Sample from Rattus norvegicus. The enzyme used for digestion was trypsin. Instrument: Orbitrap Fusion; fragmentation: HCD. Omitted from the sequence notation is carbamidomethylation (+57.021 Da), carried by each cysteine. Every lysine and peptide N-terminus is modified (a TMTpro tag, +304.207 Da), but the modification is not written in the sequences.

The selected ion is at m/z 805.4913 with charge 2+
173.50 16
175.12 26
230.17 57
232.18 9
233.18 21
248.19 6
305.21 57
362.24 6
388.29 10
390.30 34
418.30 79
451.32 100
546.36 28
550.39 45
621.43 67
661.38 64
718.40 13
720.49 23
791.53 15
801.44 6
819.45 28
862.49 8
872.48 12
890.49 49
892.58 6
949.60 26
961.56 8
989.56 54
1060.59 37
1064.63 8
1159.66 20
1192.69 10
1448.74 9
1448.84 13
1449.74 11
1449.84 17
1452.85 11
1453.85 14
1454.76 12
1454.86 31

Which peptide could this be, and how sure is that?
1. LQDGTAVAVK (99%)

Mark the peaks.
305.21	intact tag
390.30	a1
418.30	b1
451.32	y1
546.36	b2
550.39	y2
621.43	y3
661.38	b3
718.40	b4
720.49	y4
791.53	y5
801.44	b5-H2O
819.45	b5
862.49	a6
872.48	b6-H2O
890.49	b6
892.58	y6
949.60	y7
961.56	a7
989.56	b7
1060.59	b8
1064.63	y8
1159.66	b9
1192.69	y9

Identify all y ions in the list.
y1, y2, y3, y4, y5, y6, y7, y8 and y9.

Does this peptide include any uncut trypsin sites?
No site was missed.

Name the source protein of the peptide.
AarF domain containing kinase 5 (Adck5, G3V9I7), residues 286 to 295.